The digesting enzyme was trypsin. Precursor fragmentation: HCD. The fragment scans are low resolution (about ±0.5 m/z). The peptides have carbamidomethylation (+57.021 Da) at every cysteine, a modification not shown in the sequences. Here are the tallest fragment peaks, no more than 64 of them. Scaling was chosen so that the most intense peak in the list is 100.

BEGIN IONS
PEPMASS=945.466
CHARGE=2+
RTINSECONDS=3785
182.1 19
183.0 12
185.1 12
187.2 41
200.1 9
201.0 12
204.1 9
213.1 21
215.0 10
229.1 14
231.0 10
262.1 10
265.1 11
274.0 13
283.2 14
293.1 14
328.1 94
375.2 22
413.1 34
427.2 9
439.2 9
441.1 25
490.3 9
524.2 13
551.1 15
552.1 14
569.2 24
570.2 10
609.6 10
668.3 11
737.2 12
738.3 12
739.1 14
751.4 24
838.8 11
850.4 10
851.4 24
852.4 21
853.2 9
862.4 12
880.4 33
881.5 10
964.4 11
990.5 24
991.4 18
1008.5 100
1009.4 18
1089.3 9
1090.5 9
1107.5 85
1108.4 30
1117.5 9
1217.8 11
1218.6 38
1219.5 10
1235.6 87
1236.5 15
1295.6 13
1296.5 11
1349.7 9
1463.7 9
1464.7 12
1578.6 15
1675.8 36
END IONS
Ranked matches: {"TLPDDIQVQENFDLSR": "near certain, 99%"}
Modifications: none
Intensity explained: 50%
Cleavages seen: 10 of 15
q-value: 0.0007
Fragment ions: y2 at 262.1, y3 at 375.2, y4 at 490.3, y6 at 751.4, y7 at 880.4, y8 at 1008.5, y9 at 1107.5, y10 at 1235.6, y12 at 1463.7, y14 at 1675.8, b2 at 215.0, b4 at 427.2, y7-18 at 862.4, y8-18 at 990.5, y9-17 at 1090.5, y10-17 at 1218.6, b5-18 at 524.2, a2 at 187.2, y7 M+1 at 881.5, y8 M+1 at 1009.4, y9 M+1 at 1108.4, y10-17 M+1 at 1219.5, y10 M+1 at 1236.5